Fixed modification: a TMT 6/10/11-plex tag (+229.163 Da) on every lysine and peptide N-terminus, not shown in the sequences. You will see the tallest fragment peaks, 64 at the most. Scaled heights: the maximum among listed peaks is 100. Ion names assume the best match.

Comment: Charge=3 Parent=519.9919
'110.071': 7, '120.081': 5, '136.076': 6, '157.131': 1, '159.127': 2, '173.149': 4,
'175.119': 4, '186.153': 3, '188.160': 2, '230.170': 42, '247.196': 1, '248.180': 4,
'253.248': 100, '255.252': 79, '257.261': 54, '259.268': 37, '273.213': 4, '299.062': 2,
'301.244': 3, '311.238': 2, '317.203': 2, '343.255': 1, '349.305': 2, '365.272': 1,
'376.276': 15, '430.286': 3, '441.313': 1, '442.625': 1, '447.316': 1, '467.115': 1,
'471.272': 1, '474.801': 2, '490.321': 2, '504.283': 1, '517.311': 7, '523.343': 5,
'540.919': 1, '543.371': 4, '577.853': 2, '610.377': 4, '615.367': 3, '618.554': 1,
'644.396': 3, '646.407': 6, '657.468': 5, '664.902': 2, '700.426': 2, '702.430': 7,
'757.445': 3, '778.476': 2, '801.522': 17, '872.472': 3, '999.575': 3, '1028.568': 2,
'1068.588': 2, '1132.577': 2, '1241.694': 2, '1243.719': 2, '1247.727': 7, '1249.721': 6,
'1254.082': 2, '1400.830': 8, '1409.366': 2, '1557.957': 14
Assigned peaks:
376.276,y1
523.343,y2
610.377,y3
757.445,y4
872.472,y5
615.367,y6++
801.522,b3
474.801,b4++
301.244,a1
1557.957,parent
120.081,Imm-F
230.170,intact tag
Peptide call: VKDFSFK
Probability: 90%
Chemical formula: C66[13C]12H123N12[15N]3O17 | Calculated mass: 1556.9535 Da | Precursor mass error: +0.2 ppm | Matched intensity: 22% | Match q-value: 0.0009 | Taxon: Pisum sativum | Order not fixed by the main ion series: none

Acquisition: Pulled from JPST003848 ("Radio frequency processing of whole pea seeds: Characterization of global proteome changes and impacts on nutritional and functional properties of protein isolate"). The biological material was derived from Lathyrus oleraceus subsp. oleraceus. The sample: material: seed protein isolate. Digested with trypsin. The peptides were measured on Q Exactive.